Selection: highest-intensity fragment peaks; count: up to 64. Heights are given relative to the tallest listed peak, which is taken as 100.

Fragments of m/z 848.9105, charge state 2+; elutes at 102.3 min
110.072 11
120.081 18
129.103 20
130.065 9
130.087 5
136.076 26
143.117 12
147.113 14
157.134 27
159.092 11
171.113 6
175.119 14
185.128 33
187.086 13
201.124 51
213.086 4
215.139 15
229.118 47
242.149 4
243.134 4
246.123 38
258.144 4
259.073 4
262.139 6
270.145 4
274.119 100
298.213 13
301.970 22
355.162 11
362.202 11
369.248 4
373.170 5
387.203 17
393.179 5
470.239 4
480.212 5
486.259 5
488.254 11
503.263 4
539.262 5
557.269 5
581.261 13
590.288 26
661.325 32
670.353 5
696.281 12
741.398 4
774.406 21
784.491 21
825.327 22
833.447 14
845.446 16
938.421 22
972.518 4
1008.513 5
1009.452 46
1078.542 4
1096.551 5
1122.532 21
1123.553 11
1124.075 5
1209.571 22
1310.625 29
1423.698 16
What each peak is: y1-H2O 129.10 | y1-NH3 130.09 | y1 147.11 | int. LA-CO 157.13 | imm(W) 159.09 | int. LA 185.13 | int. SL 201.12 | int. LT 215.14 | int. IE 243.13 | a2 246.12 | y2 262.14 | b2 274.12 | int. LAI 298.21 | b3 387.20 | y3 393.18 | b4-H2O 470.24 | y4 480.21 | b4 488.25 | b5-H2O 557.27 | y5 581.26 | b6-H2O 670.35 | y6 696.28 | b7-H2O 741.40 | y7 825.33 | y8 938.42 | y9 1009.45 | y10 1122.53 | y11 1209.57 | y12 1310.63 | y13 1423.70
Best match: SWLTSLAIEDTSMDK (almost certain)
Molecular formula: C73H117N17O27S
Error: +2.3 ppm
Intensity explained: 59%
Bonds covered: 13 of 14
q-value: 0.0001
Precursor neutral mass: 1695.806 Da
Order not shown by the fragments: S1-W2

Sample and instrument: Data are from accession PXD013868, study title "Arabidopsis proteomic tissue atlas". Species of origin: Arabidopsis thaliana. The sample was digested using trypsin. Fragmentation by HCD; spectra measured on Q Exactive HF.